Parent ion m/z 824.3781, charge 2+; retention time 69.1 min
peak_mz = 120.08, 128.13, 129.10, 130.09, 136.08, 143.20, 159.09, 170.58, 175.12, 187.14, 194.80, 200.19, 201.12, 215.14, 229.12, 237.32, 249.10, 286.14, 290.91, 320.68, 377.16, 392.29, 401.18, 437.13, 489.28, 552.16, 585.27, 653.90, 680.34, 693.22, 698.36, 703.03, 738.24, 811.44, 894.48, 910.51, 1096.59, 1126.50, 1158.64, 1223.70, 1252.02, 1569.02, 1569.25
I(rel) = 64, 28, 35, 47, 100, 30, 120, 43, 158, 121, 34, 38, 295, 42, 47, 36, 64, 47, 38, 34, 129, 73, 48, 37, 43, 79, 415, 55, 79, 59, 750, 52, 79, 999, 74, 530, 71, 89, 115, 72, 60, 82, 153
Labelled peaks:
m/z 175.12: y1
m/z 585.27: y5
m/z 698.36: y6
m/z 811.44: y7
m/z 910.51: y8
m/z 1096.59: y9
m/z 229.12: b2
m/z 286.14: b3
m/z 437.13: b4
m/z 552.16: b5
m/z 738.24: b6
m/z 680.34: y6-H2O
m/z 201.12: a2
m/z 401.18: DWV internal
m/z 159.09: W immonium
Match: DIGC[+47.9847]DWVILGHSER
Conf.: 90%
Modified residues: trioxidation on C4 | Molecular formula: C69H106N20O25S | Monoisotopic mass: 1646.7359 Da | Backbone bonds with an ion: 9 of 13 | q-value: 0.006 | Order not fixed by the main ion series: D1-I2, G10-E13

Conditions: The sample originates from Schistosoma mansoni. Sample details: material: esophageal fragment of adult worm; time: adult, 45 days after mouse infection. Cleavage enzyme: trypsin. The mass spectrometer used for acquisition was Q Exactive HF.